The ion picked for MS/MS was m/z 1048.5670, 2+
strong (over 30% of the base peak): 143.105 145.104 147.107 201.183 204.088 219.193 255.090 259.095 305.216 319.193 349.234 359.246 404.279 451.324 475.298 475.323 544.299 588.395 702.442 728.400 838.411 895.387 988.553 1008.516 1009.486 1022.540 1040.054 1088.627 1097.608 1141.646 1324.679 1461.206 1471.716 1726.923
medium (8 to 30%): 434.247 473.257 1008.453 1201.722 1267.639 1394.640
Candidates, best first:
1. (itraq8)-VAINLSADLPMSFEER (90%)
Formula: C85[13C]7H150N23[15N]O29S | Precursor error: +12.8 ppm | Bond coverage: 6 of 15 | Precursor neutral mass: 2095.119 Da
Interpreted peaks: b1 at 404.279, b2 at 475.323, b3 at 588.395, b4 at 702.442, y15-17^2+ at 838.411, y7 at 895.387, parent-17^2+ at 1040.054, b8 at 1088.627, b9 at 1201.722, y12 at 1394.640

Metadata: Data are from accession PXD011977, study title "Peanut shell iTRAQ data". Biological source: Arachis hypogaea. The sample: run type: fraction series; material: shell; extract: high-pH reversed-phase peptide fraction; itraq channels: mixed treatment conditions. The proteins were cleaved with trypsin. The peptides were measured on TripleTOF 5600.